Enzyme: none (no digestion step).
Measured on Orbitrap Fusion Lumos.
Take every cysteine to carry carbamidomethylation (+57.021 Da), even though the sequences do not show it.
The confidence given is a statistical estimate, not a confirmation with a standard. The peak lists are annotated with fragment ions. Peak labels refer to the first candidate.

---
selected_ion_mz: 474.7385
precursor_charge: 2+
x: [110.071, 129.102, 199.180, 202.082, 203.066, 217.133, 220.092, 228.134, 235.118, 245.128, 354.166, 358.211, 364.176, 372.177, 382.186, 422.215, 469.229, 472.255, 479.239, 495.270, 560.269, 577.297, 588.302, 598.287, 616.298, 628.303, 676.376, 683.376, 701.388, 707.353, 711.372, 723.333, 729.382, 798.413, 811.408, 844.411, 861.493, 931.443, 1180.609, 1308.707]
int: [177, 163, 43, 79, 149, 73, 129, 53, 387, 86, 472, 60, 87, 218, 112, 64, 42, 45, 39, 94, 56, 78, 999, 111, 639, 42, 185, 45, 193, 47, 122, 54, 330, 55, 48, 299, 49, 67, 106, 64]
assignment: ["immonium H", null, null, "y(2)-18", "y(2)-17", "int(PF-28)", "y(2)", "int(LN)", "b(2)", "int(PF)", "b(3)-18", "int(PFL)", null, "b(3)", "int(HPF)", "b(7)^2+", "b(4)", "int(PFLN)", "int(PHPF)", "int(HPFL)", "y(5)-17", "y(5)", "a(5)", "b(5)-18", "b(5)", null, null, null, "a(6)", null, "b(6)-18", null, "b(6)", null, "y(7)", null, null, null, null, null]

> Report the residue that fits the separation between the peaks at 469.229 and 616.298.
Gap of 147.069 observed, consistent with residue mass 147.068 for phenylalanine (F).

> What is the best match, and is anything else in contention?
HPHPFLNS [0.99]